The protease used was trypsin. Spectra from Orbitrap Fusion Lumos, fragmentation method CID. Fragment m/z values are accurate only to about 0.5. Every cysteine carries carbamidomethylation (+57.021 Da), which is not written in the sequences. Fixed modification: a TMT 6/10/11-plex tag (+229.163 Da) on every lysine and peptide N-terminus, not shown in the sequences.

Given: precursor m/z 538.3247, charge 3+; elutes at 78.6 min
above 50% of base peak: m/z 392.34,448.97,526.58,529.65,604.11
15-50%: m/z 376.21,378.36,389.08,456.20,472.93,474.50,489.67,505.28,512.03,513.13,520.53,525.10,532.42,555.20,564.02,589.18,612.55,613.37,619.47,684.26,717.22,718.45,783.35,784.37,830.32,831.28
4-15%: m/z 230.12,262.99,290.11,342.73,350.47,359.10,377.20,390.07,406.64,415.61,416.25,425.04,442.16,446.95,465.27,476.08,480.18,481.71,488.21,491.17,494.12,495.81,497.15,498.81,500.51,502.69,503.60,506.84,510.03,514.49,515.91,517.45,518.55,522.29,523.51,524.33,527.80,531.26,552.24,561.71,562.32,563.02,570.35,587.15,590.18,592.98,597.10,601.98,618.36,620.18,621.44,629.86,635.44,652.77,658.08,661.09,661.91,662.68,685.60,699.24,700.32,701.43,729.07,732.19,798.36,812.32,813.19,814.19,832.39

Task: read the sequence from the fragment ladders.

The precursor m/z of 538.3247 at charge 3+ translates to a neutral mass of 1611.952 Da.

y ladder (C-terminus first), start = water + proton (19.018):
y2 290.11: +271.09 = possibly D + R
y3 389.08: +98.97 = V
y4 488.21: +99.13 = V
y5 589.18: +100.97 = T
y6 717.22: +128.04 = Q
y7 830.32: +113.10 = L/I
Interval from the last y ion to the full peptide (MH+): 782.64 = unidentified residues

b fragments, read from the N-terminus, starting with one proton (1.007):
b2 442.16: +441.15 = possibly D + P, or L/I + V, after taking off the terminal +229.16
b3 570.35: +128.19 = Q
b4 684.26: +113.91 = N
b5 783.35: +99.09 = V

Result: [441.15]QNVLQTVV[271.09], incomplete where a mass is shown. I and L are not distinguished.

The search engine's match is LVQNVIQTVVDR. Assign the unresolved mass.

- (+229.16)-LV: calculated 441.315, observed 441.15
- DR: calculated 271.128, observed 271.09
Calculated mass 1611.951 Da; observed 1611.952 Da.

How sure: 99%
Fragment ions:
- 290.11: y2+
- 359.10: y6++
- 389.08: y3+
- 390.07: y3+ M+1
- 415.61: y7++
- 442.16: b2+
- 448.97: b6++
- 465.27: y8++
- 488.21: y4+
- 522.29: y9++
- 552.24: b3-H2O+
- 570.35: b3+
- 589.18: y5+
- 590.18: y5+ M+1
- 613.37: b9++
- 684.26: b4+
- 717.22: y6+
- 783.35: b5+
- 784.37: b5+ M+1
- 830.32: y7+